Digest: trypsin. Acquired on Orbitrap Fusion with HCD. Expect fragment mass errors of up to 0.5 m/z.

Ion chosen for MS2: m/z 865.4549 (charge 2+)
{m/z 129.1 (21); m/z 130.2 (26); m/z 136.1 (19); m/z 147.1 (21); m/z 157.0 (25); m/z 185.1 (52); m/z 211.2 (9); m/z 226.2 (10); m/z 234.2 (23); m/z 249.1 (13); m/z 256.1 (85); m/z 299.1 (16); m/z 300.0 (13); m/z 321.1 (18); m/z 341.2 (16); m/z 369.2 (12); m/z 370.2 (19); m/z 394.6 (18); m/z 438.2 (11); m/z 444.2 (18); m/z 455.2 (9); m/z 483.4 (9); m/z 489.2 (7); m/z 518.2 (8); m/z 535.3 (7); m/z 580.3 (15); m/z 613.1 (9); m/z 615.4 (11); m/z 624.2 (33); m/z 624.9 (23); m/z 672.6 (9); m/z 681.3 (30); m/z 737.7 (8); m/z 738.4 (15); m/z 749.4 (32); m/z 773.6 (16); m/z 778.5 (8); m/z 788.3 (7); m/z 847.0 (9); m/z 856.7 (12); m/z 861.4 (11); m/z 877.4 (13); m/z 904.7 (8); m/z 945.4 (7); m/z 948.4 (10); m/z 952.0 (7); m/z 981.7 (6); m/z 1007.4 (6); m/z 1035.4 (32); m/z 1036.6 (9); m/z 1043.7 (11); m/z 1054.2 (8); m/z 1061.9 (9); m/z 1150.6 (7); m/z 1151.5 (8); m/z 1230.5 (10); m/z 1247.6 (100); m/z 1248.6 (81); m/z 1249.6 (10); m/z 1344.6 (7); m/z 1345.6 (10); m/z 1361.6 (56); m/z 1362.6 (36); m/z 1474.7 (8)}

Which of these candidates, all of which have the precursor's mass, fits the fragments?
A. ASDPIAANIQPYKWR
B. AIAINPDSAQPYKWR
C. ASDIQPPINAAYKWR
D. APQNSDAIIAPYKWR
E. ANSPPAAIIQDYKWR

Candidate B, AIAINPDSAQPYKWR.

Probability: 99%
Peak labels:
489.2 → y3
749.4 → y5
877.4 → y6
948.4 → y7
1035.4 → y8
518.2 → y8++
1150.6 → y9
1247.6 → y10
624.2 → y10++
1361.6 → y11
681.3 → y11++
1474.7 → y12
737.7 → y12++
773.6 → y13++
185.1 → b2
256.1 → b3
369.2 → b4
580.3 → b6
778.5 → b14++
1230.5 → y10-NH3
615.4 → y10-H2O++
1344.6 → y11-NH3
341.2 → a4
455.2 → a5
157.0 → y1-H2O or a2
856.7 → precursor-H2O++
136.1 → immonium Y
1036.6 → y8 13C
1248.6 → y10 13C
1362.6 → y11 13C